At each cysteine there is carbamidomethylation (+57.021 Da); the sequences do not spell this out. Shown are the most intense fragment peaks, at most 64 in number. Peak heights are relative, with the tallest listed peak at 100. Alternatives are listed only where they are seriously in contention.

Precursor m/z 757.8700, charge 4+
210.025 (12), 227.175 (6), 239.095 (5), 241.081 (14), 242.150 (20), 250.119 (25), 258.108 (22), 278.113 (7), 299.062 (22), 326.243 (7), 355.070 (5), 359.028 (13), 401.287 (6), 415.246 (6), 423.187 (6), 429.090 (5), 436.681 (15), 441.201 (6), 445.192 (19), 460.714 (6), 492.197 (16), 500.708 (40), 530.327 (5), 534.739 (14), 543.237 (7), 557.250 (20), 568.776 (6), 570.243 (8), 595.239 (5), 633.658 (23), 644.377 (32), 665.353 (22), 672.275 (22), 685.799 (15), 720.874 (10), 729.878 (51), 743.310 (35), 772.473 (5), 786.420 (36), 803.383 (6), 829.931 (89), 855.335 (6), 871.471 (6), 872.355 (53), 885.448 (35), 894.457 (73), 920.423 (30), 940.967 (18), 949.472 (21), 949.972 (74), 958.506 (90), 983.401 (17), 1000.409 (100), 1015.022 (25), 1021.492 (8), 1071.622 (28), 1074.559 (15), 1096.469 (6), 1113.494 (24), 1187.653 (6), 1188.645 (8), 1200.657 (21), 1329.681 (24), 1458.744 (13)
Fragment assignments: 1000.409: b8+ | 829.931: y14++ | 949.972: y16-NH3++ | 894.457: y15++ | 872.355: b7+ | 729.878: y12++ | 500.708: b8++ | 786.420: y13++ | 885.448: y15-H2O++ | 743.310: b6+ | 644.377: y5+ | 1071.622: y9+ | 1015.022: y17++ | 250.119: a2+ | 1329.681: y11+ | 1113.494: b9+ | 672.275: b5+ | 665.353: y11++ | 258.108: int EQ | 949.472: y16-H2O++ | 1200.657: y10+ | 242.150: int QL | 557.250: b9++ | 983.401: b8-NH3+ | 492.197: b8-NH3++ | 685.799: b11++ | 436.681: b7++ | 1458.744: y12+ | 720.874: y12-H2O++ | 543.237: b4+ | 278.113: b2+ | 415.246: y7++ | 227.175: int IL | 855.335: b7-NH3+ | 1096.469: b9-NH3+ | 401.287: y3+ | 772.473: y6+ | 530.327: y4+
Best match: NYQHEAEQLQESLEEEIEGKNEILR, near certain, 99%
PTMs: none
Theoretical neutral mass: 3027.4421 Da
Intensity explained: 74%
Backbone bonds with an ion: 19 of 24
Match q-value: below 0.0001
Protein match: Myosin-4 (unc-54, P02566)
Species: Caenorhabditis elegans
Order not shown by the fragments: N1-Y2, Q3-H4, I17-E18, I23-R25

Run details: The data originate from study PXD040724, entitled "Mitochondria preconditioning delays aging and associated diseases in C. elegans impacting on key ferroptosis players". This sample is of Caenorhabditis elegans origin. Sample conditions: material: whole worms; extract: tryptic digest of worm lysate. Enzymatic digestion was performed using trypsin. MS instrument: Q Exactive.